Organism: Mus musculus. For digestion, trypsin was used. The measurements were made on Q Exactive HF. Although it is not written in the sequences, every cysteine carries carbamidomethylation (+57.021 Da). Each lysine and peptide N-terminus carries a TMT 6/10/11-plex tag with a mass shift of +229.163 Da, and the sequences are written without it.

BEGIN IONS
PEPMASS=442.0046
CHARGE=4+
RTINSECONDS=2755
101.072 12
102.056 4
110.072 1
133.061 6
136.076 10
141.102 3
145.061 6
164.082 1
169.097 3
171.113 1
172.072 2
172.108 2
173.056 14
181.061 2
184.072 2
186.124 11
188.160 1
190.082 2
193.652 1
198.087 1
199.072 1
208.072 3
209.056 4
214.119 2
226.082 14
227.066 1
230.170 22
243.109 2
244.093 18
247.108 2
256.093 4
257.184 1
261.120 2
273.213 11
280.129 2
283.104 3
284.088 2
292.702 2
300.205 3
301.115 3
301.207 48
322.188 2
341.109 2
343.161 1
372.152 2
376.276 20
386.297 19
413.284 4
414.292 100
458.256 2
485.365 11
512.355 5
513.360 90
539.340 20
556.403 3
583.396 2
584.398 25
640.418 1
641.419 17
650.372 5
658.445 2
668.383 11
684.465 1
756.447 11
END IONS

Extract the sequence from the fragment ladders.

Charge 4+ and m/z 442.0046 put the neutral mass of the precursor at 1763.989 Da.

Take water plus a proton (19.018) as the start and read the y series from the C-terminus:
y1 376.276: +357.258 = K(+229.16)
y2 539.340: +163.064 = Y
y3 668.383: +129.043 = E
From the last y ion up to MH+: 1096.61 = an unread stretch

b-ion ladder, read starting at the N-terminus, from a single proton (1.007):
b1 301.207: +300.200 = A with the terminal +229.16
b2 414.292: +113.085 = L/I
b3 513.360: +99.068 = V
b4 584.398: +71.038 = A
b5 641.419: +57.021 = G
b6 756.447: +115.028 = D

From b 756.447, y 668.383 and the neutral mass: 341.17 = an unread stretch

Combined: ALVAGD<gap 341.17>EYK. These steps give only the mass of each gap. L stands for leucine or isoleucine, which have the same mass.

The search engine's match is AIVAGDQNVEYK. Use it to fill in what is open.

Gap 341.17 -> QNV (341.170)
The peptide's calculated mass is 1763.982 Da.

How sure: almost certain
Identified fragments:
b(2) 414.292
b(3) 513.360
b(1) 301.207
b(4) 584.398
intact tag 230.170
y(1) 376.276
y(2) 539.340
a(2) 386.297
int. DQ 244.093
b(5) 641.419
int. GD 173.056
Imm-Q 101.072
b(6) 756.447
a(3) 485.365
int. NV-CO 186.124
a(1) 273.213
y(3) 668.383
Imm-Y 136.076
int. GD-CO 145.061
y(3)-H2O 650.372
Imm-E 102.056
a(4) 556.403
int. GDQ 301.115
int. NV 214.119
int. QN 243.109
int. AGDQ 372.152
int. VA 171.113
int. NVE 343.161